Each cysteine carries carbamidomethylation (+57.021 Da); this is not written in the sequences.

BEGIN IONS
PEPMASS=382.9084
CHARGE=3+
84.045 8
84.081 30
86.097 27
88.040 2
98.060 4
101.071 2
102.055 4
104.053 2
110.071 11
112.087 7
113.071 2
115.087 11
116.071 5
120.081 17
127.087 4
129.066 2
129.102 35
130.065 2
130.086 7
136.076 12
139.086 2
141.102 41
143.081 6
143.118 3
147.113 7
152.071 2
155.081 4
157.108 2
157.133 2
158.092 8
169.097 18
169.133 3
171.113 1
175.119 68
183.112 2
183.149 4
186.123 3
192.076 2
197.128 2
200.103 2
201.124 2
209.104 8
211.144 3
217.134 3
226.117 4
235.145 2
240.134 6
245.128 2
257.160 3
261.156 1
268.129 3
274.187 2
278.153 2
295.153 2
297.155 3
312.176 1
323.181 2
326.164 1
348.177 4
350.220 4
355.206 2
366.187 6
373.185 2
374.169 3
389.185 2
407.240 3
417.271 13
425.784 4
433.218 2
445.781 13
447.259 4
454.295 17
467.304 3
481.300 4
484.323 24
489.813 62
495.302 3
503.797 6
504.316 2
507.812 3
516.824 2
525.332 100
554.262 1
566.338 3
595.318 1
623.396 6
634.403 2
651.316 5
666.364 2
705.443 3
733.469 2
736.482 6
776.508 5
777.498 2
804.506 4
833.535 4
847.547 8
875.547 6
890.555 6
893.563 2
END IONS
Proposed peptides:
#1 PAAGPLRPIVR, 99%
Mods: none; Calculated mass: 1145.7033 Da; Precursor error: +0.1 ppm; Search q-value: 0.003; Observed mass: 1145.703 Da; Order taken from the database: P5-R7, P8-I9
Peaks accounted for:
525.332 → y10++
175.119 → y1+
489.813 → y9++
141.102 → a2+
86.097 → immonium L/I
484.323 → y4+
169.097 → b2+
454.295 → y8++
445.781 → y8-NH3++
417.271 → y7-NH3++
115.087 → internal AA-CO
158.092 → y1-NH3+
112.087 → immonium R-NH3
623.396 → y5-NH3+
736.482 → y6-NH3+
240.134 → b3+
143.081 → internal AA
890.555 → y8-NH3+
425.784 → y7++
127.087 → internal GP-CO
833.535 → y7-NH3+
226.117 → internal AGP
183.149 → internal PL-CO
481.300 → y9-NH3++
155.081 → internal GP
257.160 → y2-NH3+
211.144 → internal PL
297.155 → b4+
101.071 → internal AG-CO
516.824 → y10-NH3++
157.108 → y1-H2O+
200.103 → internal AAG
129.066 → internal AG
274.187 → y2+

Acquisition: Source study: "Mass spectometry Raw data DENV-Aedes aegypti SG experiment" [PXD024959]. Species in the dataset: Aedes aegypti and Dengue virus. Digested with trypsin.